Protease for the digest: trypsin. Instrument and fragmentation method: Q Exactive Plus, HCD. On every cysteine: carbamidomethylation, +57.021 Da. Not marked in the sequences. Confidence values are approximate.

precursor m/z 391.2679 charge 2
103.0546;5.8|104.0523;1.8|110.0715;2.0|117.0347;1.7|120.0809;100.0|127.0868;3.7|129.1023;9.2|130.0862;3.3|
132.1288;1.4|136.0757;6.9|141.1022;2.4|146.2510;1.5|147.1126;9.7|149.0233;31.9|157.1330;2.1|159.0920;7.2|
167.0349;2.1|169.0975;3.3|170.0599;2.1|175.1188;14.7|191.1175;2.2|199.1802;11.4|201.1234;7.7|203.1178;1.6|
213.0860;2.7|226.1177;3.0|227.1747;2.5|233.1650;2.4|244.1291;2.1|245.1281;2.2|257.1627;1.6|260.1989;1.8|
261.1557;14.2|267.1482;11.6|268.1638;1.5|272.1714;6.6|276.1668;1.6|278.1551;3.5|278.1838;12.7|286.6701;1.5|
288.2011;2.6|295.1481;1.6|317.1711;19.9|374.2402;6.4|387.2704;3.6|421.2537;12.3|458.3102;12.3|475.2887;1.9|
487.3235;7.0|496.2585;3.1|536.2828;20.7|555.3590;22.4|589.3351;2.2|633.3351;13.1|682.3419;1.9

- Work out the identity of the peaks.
  y1+ +R 175.1188 | y2+ +L 288.2011 | y3+ +V 387.2704 | y4+ +A 458.3102 | y5+ +P 555.3590 | y5++ 278.1838 | b2+ +LL 227.1747 | a2+ 199.1802

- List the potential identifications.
  LLPAVLR
Estimated confidence: very likely, 95%

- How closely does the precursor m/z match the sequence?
  theoretical_mz=391.2684; error=-1.2 ppm.